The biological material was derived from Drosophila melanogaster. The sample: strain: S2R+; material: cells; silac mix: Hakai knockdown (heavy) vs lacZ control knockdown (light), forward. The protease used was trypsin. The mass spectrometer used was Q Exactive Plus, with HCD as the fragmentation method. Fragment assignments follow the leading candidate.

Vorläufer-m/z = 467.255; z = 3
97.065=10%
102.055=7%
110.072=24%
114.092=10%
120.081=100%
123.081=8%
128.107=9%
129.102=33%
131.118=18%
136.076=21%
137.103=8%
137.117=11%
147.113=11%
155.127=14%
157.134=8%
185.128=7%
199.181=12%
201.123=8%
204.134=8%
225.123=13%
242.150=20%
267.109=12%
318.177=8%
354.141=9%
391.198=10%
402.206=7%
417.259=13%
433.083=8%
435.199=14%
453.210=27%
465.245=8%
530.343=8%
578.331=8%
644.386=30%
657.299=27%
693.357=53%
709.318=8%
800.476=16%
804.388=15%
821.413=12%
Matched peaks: 155.127 [y1 +K(+8)]; 417.259 [y3 +YV]; 530.343 [y4 +L]; 644.386 [y5 +N]; 800.476 [y7 +GV]; 267.109 [b2 +HE]; 354.141 [b3 +S]; 453.210 [b4 +V]; 657.299 [b6 +FG]; 137.117 [y1-H2O]; 435.199 [b4-H2O]; 391.198 [int NLY]; 102.055 [immonium E]; 110.072 [immonium H]; 120.081 [immonium F]; 136.076 [immonium Y]
Plausible peptides:
1. HESVFGVNLYVK(+8), 99%
Elemental formula: C59[13C]6H98N14[15N]2O18
Matched intensity: 52%
Cleavages seen: 9 of 11
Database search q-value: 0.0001
Protein's organism: Drosophila melanogaster
Precursor neutral mass: 1398.743 Da
Stretches of unproven order: H1-E2, Y10-V11